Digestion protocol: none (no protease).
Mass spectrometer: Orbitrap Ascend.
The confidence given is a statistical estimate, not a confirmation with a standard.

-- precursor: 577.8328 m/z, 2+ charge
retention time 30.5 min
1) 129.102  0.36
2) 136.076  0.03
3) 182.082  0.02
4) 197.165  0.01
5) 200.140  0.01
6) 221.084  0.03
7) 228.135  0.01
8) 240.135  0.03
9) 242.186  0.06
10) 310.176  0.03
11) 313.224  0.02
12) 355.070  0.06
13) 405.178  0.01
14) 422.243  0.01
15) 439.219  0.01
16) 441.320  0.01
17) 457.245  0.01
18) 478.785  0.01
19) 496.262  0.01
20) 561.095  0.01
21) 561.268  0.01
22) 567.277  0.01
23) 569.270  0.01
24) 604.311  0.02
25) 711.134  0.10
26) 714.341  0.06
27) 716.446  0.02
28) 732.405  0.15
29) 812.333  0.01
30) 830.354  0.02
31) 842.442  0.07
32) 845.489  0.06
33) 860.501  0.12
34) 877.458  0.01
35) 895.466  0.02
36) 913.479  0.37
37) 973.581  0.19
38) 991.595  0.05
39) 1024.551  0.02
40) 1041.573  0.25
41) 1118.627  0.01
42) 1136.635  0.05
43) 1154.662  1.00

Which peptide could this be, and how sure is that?
IKAKFQEKY (secure)

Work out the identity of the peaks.
136.076: Y immonium | 182.082: y1 | 242.186: b2 | 310.176: y2 | 313.224: b3 | 405.178: internal FQE | 439.219: y3 | 441.320: b4 | 457.245: y7(2+) | 478.785: b8-NH3(2+) | 567.277: y4 | 714.341: y5 | 716.446: b6 | 842.442: y6 | 845.489: b7 | 895.466: y7-H2O | 913.479: y7 | 973.581: b8 | 1024.551: y8-NH3 | 1041.573: y8 | 1154.662: p

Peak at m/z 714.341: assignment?
The peak at m/z 714.341 is y5: the last 5 residues (FQEKY), charge 1+.

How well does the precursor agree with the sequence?
The theoretical value, m/z 577.8320, yields a relative error of +1.3 ppm.

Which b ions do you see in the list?
b2, b3, b4, b6, b7 and b8.

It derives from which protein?
Annexin A13 (ANXA13, P27216), residues 283 to 291.